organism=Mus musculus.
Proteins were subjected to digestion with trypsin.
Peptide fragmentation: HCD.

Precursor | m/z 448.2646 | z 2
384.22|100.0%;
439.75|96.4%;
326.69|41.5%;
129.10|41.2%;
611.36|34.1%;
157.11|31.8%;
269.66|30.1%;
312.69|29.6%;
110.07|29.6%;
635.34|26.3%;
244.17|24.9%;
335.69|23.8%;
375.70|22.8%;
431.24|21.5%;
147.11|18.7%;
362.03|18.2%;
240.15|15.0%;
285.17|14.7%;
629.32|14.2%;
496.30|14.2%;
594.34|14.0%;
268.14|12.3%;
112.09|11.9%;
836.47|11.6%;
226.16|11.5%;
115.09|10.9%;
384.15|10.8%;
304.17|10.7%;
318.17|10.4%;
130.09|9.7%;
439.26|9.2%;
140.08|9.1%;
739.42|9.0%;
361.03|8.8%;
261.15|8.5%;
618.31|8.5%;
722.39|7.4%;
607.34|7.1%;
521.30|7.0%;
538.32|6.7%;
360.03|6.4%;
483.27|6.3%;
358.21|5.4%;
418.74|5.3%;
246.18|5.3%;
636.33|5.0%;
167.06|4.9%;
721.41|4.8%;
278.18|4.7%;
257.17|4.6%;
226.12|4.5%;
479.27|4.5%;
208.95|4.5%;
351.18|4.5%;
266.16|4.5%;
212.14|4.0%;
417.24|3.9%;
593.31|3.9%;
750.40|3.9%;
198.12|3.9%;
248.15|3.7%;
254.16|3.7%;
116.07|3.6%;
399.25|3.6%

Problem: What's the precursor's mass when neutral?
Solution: From (m/z − 1.00728) × 2 we get 894.515 Da.

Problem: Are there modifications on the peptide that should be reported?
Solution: No reportable modification.

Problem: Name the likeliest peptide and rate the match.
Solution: {"RQPRNPK": 0.99}

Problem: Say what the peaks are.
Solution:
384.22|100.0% [?];
439.75|96.4% [prec-NH3^2];
326.69|41.5% [b5^2];
129.10|41.2% [y1-H2O];
611.36|34.1% [y5];
157.11|31.8% [?];
269.66|30.1% [b4^2];
312.69|29.6% [?];
110.07|29.6% [?];
635.34|26.3% [b5-NH3];
244.17|24.9% [y2];
335.69|23.8% [?];
375.70|22.8% [?];
431.24|21.5% [?];
147.11|18.7% [y1];
362.03|18.2% [?];
240.15|15.0% [?];
285.17|14.7% [b2];
629.32|14.2% [?];
496.30|14.2% [y4-H2O];
594.34|14.0% [y5-NH3];
268.14|12.3% [b2-NH3];
112.09|11.9% [immonium R-NH3];
836.47|11.6% [?];
226.16|11.5% [y2-H2O];
115.09|10.9% [?];
384.15|10.8% [?];
304.17|10.7% [?];
318.17|10.4% [b5-NH3^2];
130.09|9.7% [y1-NH3];
439.26|9.2% [prec-H2O^2];
140.08|9.1% [?];
739.42|9.0% [y6];
361.03|8.8% [?];
261.15|8.5% [b4-NH3^2];
618.31|8.5% [?];
722.39|7.4% [y6-NH3];
607.34|7.1% [?];
521.30|7.0% [b4-NH3];
538.32|6.7% [b4];
360.03|6.4% [?];
483.27|6.3% [?];
358.21|5.4% [y3];
418.74|5.3% [?];
246.18|5.3% [?];
636.33|5.0% [?];
167.06|4.9% [?];
721.41|4.8% [?];
278.18|4.7% [?];
257.17|4.6% [a2];
226.12|4.5% [QP internal];
479.27|4.5% [?];
208.95|4.5% [?];
351.18|4.5% [?];
266.16|4.5% [?];
212.14|4.0% [?];
417.24|3.9% [?];
593.31|3.9% [?];
750.40|3.9% [?];
198.12|3.9% [QP-CO internal];
248.15|3.7% [?];
254.16|3.7% [PR internal];
116.07|3.6% [?];
399.25|3.6% [?]

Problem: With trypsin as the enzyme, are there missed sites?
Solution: Cleavage did not occur after R1 and R4; the total is 2.

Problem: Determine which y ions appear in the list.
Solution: y1, y2, y3, y5 and y6.